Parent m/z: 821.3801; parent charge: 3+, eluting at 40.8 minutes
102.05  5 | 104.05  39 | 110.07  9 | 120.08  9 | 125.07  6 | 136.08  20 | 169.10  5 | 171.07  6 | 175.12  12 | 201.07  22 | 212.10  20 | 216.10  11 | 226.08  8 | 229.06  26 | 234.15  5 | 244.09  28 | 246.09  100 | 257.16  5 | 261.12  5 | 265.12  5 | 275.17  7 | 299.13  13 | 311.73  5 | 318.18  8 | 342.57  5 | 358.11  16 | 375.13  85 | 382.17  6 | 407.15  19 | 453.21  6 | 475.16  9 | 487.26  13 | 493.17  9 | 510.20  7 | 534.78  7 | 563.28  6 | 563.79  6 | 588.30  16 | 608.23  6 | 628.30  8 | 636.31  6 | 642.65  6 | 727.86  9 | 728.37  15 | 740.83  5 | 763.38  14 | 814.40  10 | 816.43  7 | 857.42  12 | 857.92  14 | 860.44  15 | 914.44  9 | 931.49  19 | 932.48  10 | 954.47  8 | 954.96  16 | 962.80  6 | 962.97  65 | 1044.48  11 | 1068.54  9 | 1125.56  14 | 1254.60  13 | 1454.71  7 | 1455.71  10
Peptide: MNEYPNSTASIEGHASK[Carbamidomethyl]TGPSAR
How sure: moderate, 75%
Peak labels: 175.12 (y1), 487.26 (y5), 588.30 (y6), 860.44 (y8), 931.49 (y9), 1068.54 (y10), 534.78 (y10++), 1125.56 (y11), 563.28 (y11++), 1254.60 (y12), 1454.71 (y14), 727.86 (y14++), 763.38 (y15++), 857.42 (y17++), 914.44 (y18++), 962.97 (y19++), 1044.48 (y20++), 246.09 (b2), 375.13 (b3), 954.47 (y19-NH3++), 229.06 (b2-NH3), 358.11 (b3-NH3), 212.10 (internal PN), 216.10 (internal NE-CO), 226.08 (internal NE-H2O), 244.09 (internal NE), 261.12 (internal YP), 299.13 (internal PNS), 407.15 (internal NEY), 102.05 (imm E), 104.05 (imm M), 110.07 (imm H), 136.08 (imm Y), 728.37 (y14++ iso1), 857.92 (y17++ iso1), 954.96 (y19-NH3++ iso1), 1455.71 (y14 iso1)

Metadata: The enzyme used for digestion was trypsin. Instrument: Q Exactive; fragmentation: HCD.